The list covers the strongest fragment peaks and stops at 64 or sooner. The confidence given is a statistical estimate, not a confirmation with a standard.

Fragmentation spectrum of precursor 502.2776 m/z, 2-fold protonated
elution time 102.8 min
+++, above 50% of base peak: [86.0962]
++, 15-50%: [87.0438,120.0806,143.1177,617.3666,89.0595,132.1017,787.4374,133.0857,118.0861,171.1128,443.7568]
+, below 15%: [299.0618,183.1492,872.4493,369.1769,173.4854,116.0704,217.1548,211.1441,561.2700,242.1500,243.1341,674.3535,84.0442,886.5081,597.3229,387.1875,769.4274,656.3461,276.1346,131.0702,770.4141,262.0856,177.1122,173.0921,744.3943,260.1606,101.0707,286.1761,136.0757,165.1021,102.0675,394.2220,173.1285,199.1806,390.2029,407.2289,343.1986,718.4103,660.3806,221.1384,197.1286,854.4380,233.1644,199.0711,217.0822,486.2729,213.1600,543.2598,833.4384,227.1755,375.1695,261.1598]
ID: GLSEPIFQL (firm)
Mods: none
Precursor error: +2.0 ppm
Intensity explained: 53%
Protein: Mitofusin-1 (MFN1, Q8IWA4)
Position in protein: 547-555
Order not fixed by the main ion series: G1-L2, S3-E4, P5-I6
Fragment matches: 86.10 L/I immonium | 120.08 F immonium | 143.12 a2 | 617.37 y5 | 132.10 y1 | 171.11 b2 | 183.15 internal-PI-CO | 872.45 b8 | 369.18 b4-H2O | 211.14 internal-PI | 242.15 y2-H2O | 243.13 y2-NH3 | 84.04 E-H2O immonium | 597.32 b6 | 387.19 b4 | 276.13 internal-FQ | 744.39 b7 | 260.16 y2 | 101.07 Q immonium | 390.20 y3-NH3 | 407.23 y3 | 854.44 b8-H2O | 233.16 internal-IF-CO | 199.07 internal-SE-H2O | 217.08 internal-SE | 486.27 internal-PIFQ | 833.44 y7 | 261.16 internal-IF

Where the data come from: Source species: Homo sapiens. Sample details: run type: fraction series; strain: SK-N-MC expressing HLA-A*02:01; material: cells; health: Ewing sarcoma; treatment: interferon gamma; dose: 100 IU/mL; time: 24 h; extract: HLA class I peptides (bb7.2 immunoprecipitation); fraction: 2. Protease treatment was omitted before the peptides were measured. Instrument = Orbitrap Fusion; fragmentation = HCD.